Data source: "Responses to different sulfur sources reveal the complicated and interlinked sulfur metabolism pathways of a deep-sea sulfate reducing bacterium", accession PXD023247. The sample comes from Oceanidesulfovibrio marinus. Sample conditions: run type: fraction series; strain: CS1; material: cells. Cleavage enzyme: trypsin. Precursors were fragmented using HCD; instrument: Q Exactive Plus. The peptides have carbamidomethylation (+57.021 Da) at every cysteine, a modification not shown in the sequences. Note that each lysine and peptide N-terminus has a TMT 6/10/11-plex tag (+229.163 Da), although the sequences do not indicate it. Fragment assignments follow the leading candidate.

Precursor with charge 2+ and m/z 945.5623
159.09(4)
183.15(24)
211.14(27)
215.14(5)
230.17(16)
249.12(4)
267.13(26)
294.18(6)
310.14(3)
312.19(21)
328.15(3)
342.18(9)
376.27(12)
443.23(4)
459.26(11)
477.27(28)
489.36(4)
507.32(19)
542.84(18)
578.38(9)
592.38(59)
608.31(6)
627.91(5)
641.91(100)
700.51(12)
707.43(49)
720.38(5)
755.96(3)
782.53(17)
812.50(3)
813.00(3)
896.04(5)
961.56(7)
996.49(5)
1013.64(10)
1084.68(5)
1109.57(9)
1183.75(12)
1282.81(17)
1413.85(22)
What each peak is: b8++ = 641.91, b7++ = 592.38, b9++ = 707.43, y4 = 477.27, internal PL = 211.14, y2 = 267.13, internal PL-CO = 183.15, b9 = 1413.85, internal PLT = 312.19, b6++ = 542.84, b8 = 1282.81, whole tag = 230.17, b7 = 1183.75, b2 = 700.51, y4-H2O = 459.26, b5 = 1013.64, internal MPL = 342.18, y5 = 608.31, internal PLT-H2O = 294.18, internal LT = 215.14, b6 = 1084.68, y2-H2O = 249.12, internal MPLT = 443.23, b11++ isotope = 813.00, b10++ = 755.96, b11++ = 812.50
Sequence: LKPTDAVVMPLTF
Match confidence: very high, 99%
Molecular formula: C83[13C]8H150N16[15N]2O22S | Calculated mass: 1889.1102 Da | Explained intensity: 82% | Observed mass: 1889.110 Da